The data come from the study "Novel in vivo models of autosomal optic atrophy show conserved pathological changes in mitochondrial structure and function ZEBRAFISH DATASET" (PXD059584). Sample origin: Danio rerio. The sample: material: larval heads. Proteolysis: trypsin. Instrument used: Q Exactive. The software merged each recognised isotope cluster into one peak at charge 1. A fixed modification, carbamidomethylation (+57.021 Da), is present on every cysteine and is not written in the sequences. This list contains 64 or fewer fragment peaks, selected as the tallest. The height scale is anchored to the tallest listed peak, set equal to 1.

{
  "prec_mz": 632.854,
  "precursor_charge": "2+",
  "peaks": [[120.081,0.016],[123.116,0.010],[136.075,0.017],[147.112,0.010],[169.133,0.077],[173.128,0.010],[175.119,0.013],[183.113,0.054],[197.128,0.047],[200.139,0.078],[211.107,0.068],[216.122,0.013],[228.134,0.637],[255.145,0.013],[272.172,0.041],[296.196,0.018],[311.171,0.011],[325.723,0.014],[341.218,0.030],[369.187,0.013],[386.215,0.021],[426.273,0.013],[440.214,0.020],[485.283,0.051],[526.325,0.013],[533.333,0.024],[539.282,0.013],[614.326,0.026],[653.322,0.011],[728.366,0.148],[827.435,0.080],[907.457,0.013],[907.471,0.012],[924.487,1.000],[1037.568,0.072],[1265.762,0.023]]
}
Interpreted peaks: 169.133 int. PV-CO; 175.119 y1; 197.128 int. PV; 200.139 a2; 211.107 b2-NH3; 228.134 b2; 255.145 y2-NH3; 272.172 y2; 311.171 int. PVN; 341.218 b3; 369.187 y3-NH3; 386.215 y3; 440.214 int. PVNE; 485.283 y4; 539.282 int. PVNEV; 614.326 y5; 653.322 int. PVNEVN; 728.366 y6; 827.435 y7; 907.457 y8-NH3; 924.487 y8; 1037.568 y9
ID: LNIPVNEVNPR (confident, 99%)
Chemical formula: C55H93N17O17 | Monoisotopic mass: 1263.6935 Da | Matched intensity: 91% | Bond coverage: 9 of 10 | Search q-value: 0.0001 | Source protein: Sodium/potassium-transporting ATPase subunit alpha-1b isoform X1 (atp1a1b, A0AC58GEZ4) | Position in protein: 650-660 | Organism: Danio rerio | Precursor neutral mass: 1263.693 Da